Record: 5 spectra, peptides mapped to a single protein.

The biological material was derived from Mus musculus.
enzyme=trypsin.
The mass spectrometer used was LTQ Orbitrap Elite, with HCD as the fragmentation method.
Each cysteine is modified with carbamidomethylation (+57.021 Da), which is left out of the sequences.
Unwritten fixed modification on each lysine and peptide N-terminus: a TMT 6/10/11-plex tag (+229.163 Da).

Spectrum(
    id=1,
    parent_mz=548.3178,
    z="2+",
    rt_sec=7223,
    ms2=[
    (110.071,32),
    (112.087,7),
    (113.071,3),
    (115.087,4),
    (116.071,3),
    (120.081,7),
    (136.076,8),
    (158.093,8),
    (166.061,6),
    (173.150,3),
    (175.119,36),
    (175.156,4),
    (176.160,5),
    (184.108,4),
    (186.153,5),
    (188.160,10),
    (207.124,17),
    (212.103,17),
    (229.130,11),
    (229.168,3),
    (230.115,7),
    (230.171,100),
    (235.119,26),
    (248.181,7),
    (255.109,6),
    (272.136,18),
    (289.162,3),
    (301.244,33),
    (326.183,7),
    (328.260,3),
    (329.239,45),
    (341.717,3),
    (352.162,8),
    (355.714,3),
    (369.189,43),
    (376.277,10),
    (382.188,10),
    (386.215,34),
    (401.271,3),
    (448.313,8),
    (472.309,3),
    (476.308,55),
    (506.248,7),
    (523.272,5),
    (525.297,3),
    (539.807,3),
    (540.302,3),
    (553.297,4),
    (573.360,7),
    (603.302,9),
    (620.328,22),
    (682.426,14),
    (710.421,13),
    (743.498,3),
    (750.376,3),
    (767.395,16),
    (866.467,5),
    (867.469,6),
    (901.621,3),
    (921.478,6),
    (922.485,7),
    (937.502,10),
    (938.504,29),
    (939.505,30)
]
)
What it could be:
#1 VFPHPNR	99%
Annotated peaks: y1 at 175.119 | y2 at 289.162 | y3 at 386.215 | y4 at 523.272 | y5 at 620.328 | y6 at 767.395 | b1 at 329.239 | b2 at 476.308 | b3 at 573.360 | b4 at 710.421 | b4 2+ at 355.714 | y1-NH3 at 158.093 | y2-NH3 at 272.136 | y3-NH3 at 369.189 | y4-NH3 at 506.248 | y5-NH3 at 603.302 | y6-NH3 at 750.376 | a1 at 301.244 | a2 at 448.313 | a4 at 682.426 | prec-NH3 2+ at 539.807 | int PN-CO at 184.108 | int PH-CO at 207.124 | int PN at 212.103 | int PH at 235.119 | int FPH at 382.188 | imm H at 110.071 | imm R-NH3 at 112.087 | imm F at 120.081 | whole tag at 230.171

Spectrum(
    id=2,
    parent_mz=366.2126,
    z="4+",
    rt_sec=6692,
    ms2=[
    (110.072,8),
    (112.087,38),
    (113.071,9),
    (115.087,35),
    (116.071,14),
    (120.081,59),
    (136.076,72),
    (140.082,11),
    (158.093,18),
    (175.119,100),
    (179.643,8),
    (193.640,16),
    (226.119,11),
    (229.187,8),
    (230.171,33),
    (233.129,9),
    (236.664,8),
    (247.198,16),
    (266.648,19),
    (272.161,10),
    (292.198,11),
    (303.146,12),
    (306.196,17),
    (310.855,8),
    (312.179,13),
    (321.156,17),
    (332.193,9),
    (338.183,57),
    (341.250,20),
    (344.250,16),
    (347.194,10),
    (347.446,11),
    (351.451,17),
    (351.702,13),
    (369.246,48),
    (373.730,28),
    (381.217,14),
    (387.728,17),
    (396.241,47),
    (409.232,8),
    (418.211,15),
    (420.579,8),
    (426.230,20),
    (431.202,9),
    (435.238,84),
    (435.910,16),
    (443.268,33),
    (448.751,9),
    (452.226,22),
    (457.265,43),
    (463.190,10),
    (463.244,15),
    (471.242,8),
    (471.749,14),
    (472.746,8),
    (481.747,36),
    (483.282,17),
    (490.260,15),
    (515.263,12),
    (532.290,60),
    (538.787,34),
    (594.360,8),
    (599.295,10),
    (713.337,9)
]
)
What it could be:
#1 RPQYRPPYR	99%
Annotated peaks: y1 at 175.119 | y2 at 338.183 | y3 at 435.238 | y4 at 532.290 | y4 2+ at 266.648 | y6 2+ at 426.230 | y7 2+ at 490.260 | y8 2+ at 538.787 | b1 2+ at 193.640 | b3 2+ at 306.196 | b4 2+ at 387.728 | b5 3+ at 310.855 | y1-NH3 at 158.093 | y2-NH3 at 321.156 | y3-NH3 at 418.211 | y4-NH3 at 515.263 | y7-NH3 2+ at 481.747 | b3-NH3 at 594.360 | b5-NH3 2+ at 457.265 | int PQ at 226.119 | imm R-NH3 at 112.087 | imm Y at 136.076 | whole tag at 230.171

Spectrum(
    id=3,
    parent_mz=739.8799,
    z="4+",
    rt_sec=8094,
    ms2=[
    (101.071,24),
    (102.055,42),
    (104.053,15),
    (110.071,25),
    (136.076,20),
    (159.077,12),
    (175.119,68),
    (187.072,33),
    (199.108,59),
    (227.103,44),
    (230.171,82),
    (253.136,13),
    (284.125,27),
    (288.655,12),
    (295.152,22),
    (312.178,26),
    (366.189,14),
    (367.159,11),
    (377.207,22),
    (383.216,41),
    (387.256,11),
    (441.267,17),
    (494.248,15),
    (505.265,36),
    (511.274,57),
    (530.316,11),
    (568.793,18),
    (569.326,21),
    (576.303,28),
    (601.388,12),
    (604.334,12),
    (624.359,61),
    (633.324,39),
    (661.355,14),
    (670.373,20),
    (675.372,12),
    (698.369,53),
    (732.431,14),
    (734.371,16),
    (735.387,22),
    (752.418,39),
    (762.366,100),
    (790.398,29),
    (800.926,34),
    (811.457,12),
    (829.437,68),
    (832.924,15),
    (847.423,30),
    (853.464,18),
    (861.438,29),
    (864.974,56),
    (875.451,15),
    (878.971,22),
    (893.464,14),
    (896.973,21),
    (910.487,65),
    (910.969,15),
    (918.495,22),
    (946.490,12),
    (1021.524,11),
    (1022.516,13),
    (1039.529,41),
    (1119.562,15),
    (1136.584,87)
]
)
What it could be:
#1 M[Oxidation]QAGEIGEMKDGVPEGTQLQAHR	99%
Annotated peaks: y1 at 175.119 | y2 at 312.178 | y3 at 383.216 | y4 at 511.274 | y5 at 624.359 | y6 at 752.418 | y7 at 853.464 | y8 at 910.487 | y9 at 1039.529 | y10 at 1136.584 | y10 2+ at 568.793 | b1 at 377.207 | b2 at 505.265 | b3 at 576.303 | b4 at 633.324 | b5 at 762.366 | b6 at 875.451 | b11 2+ at 832.924 | b12 2+ at 861.438 | b13 2+ at 910.969 | y2-NH3 at 295.152 | y3-NH3 at 366.189 | y4-NH3 at 494.248 | y8-NH3 at 893.464 | y9-H2O at 1021.524 | y10-NH3 at 1119.562 | b2-CH4SO at 441.267 | b4-CH4SO at 569.326 | b5-CH4SO at 698.369 | b6-CH4SO at 811.457 | a5 at 734.371 | prec-H2O 4+ at 735.387 | int GT at 159.077 | int GE at 187.072 | int PE-CO at 199.108 | int PE at 227.103 | int PEG at 284.125 | int KDG at 530.316 | int MKD at 604.334 | int MKDG at 661.355 | int GEMK at 675.372 | imm Q at 101.071 | imm E at 102.055 | imm M at 104.053 | imm H at 110.071 | whole tag at 230.171

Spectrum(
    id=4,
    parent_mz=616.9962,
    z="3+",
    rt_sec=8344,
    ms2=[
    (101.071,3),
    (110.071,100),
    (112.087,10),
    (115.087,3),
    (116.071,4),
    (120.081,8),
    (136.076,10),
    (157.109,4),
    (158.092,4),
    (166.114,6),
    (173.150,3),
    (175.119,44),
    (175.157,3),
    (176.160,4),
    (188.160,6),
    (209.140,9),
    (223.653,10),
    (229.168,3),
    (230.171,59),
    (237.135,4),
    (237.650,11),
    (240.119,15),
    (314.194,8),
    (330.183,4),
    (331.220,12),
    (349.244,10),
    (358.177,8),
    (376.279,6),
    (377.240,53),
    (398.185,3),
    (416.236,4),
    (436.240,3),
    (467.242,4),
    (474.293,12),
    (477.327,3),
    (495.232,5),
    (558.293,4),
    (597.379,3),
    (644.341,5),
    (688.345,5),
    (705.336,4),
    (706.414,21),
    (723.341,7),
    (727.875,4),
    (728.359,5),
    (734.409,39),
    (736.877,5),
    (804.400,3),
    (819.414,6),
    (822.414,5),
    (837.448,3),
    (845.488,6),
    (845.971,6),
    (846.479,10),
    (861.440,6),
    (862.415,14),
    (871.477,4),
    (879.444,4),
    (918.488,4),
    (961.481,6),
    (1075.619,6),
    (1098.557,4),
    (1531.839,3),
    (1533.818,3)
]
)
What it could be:
#1 FPPYHVGQTFDRR	99%
Annotated peaks: y1 at 175.119 | y2 at 331.220 | y2 2+ at 166.114 | y6 at 822.414 | y7 at 879.444 | y9 2+ at 558.293 | y11 2+ at 688.345 | y12 2+ at 736.877 | b1 at 377.240 | b2 at 474.293 | b4 at 734.409 | b5 at 871.477 | b5 2+ at 436.240 | y1-H2O at 157.109 | y1-NH3 at 158.092 | y2-NH3 at 314.194 | y6-H2O at 804.400 | y7-H2O at 861.440 | y7-NH3 at 862.415 | y8-NH3 at 961.481 | y9-NH3 at 1098.557 | y12-H2O 2+ at 727.875 | y12-NH3 2+ at 728.359 | a1 at 349.244 | a4 at 706.414 | int HV-CO at 209.140 | int HV at 237.135 | int PPY at 358.177 | int PYH at 398.185 | imm Q at 101.071 | imm H at 110.071 | imm R-NH3 at 112.087 | imm F at 120.081 | imm Y at 136.076 | whole tag at 230.171

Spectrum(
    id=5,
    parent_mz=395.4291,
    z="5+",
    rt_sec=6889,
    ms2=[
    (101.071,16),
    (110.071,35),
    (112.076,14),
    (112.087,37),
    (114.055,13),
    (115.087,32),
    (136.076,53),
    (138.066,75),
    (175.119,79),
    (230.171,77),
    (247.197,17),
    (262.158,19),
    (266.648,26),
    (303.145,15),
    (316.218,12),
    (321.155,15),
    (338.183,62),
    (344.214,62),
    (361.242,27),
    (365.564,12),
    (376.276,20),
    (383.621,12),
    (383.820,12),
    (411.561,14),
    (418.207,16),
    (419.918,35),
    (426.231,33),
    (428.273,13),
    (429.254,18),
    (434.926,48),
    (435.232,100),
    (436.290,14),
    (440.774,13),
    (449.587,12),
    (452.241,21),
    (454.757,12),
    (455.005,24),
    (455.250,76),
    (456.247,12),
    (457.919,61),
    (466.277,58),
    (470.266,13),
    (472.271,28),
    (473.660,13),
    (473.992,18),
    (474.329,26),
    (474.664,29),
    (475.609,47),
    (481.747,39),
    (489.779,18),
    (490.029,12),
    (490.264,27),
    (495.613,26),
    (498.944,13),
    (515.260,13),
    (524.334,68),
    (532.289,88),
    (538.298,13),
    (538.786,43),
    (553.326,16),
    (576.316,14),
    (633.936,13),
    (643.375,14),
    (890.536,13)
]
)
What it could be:
#1 NQLRRPQYRPPYR	99%
Annotated peaks: y1 at 175.119 | y2 at 338.183 | y3 at 435.232 | y4 at 532.289 | y4 2+ at 266.648 | y6 2+ at 426.231 | y7 2+ at 490.264 | y8 2+ at 538.786 | y9 3+ at 411.561 | b1 at 344.214 | b2 at 472.271 | b8 2+ at 643.375 | b8 3+ at 429.254 | y2-NH3 at 321.155 | y3-NH3 at 418.207 | y4-NH3 at 515.260 | y7-NH3 2+ at 481.747 | b2-NH3 at 455.250 | b5-NH3 2+ at 440.774 | b7-NH3 2+ at 553.326 | a1 at 316.218 | imm Q at 101.071 | imm R-NH3 at 112.087 | imm Y at 136.076 | whole tag at 230.171

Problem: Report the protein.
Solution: Y-box-binding protein 3 (Ybx3, Q9JKB3).

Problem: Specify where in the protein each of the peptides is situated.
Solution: NQLRRPQYRPPYR (213-225), RPQYRPPYR (217-225), FPPYHVGQTFDRR (229-241), VFPHPNR (244-250), MQAGEIGEMKDGVPEGTQLQAHR (251-273).

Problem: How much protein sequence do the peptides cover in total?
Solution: The covered part amounts to 56 of 361 residues (16%).